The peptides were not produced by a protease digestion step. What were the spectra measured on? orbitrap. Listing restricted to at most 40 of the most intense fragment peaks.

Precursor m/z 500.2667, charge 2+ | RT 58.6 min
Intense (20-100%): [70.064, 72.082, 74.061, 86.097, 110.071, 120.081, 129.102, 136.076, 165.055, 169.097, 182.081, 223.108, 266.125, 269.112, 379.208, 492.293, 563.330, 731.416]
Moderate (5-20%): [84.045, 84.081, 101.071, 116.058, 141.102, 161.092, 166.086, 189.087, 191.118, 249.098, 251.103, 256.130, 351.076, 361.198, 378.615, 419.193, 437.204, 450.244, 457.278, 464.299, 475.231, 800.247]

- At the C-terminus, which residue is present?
  Y = tyrosine.

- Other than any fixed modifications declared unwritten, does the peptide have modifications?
  The answer is no.

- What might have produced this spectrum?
  HQLIAPASY
How sure: 99%
Other candidates: none in contention

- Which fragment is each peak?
  182.08 [y1], 269.11 [y2], 437.20 [y4], 266.13 [b2], 379.21 [b3], 492.29 [b4], 563.33 [b5], 731.42 [b7], 251.10 [y2-H2O], 419.19 [y4-H2O], 249.10 [b2-NH3], 361.20 [b3-H2O], 464.30 [a4], 141.10 [int(AP-CO)], 169.10 [int(AP)], 256.13 [int(PAS)], 70.06 [imm. P], 84.05 [imm. Q-NH3], 86.10 [imm. L/I], 101.07 [imm. Q], 110.07 [imm. H], 136.08 [imm. Y]

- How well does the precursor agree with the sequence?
  The error is +0.3 ppm relative to the theoretical m/z of 500.2665.

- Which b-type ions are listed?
  b2, b3, b4, b5 and b7.

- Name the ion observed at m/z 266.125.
  m/z 266.125 is labelled b2, which refers to the first 2 residues (HQ), charge 1+.